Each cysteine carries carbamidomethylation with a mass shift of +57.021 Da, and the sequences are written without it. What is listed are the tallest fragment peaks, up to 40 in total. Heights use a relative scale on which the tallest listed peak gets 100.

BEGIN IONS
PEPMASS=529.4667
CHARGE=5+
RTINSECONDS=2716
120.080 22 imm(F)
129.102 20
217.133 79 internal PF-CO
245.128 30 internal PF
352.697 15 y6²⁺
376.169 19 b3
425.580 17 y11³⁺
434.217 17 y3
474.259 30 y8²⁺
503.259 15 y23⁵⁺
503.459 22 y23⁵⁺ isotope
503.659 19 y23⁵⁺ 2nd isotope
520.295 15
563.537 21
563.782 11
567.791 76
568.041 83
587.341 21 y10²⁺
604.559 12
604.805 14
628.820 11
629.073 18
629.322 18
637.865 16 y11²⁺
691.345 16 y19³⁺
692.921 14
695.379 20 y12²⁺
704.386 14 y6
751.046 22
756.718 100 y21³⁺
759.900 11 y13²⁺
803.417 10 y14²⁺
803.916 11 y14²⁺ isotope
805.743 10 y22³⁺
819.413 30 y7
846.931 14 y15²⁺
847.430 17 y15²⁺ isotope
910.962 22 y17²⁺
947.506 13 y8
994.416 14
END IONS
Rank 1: MPFPVNHGASSEDTLLKDAAKVCR, 0.99
Intensity explained: 63%
Backbone bonds with an ion: 15 of 23
Protein: Ubiquitin carboxyl-terminal hydrolase isozyme L1 (UCHL1, P09936)
Residues: 179-202

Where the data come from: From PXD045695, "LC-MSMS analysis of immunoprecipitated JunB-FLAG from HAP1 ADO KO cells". Derived from Homo sapiens. The study asks whether N-terminal cysteine proteins are acetylated by NatA or oxidised by the oxygen-sensing enzyme ADO. Here, FLAG-tagged JunB was immunoprecipitated from ADO knockout HAP1 cells treated with control siRNA or siRNA against NAA10 or NAA20, with two biological replicates each. The JunB N-terminal acetylation status was then determined by LC-MS/MS. The proteins were cleaved with trypsin. Fragmentation by HCD; spectra measured on Orbitrap Eclipse.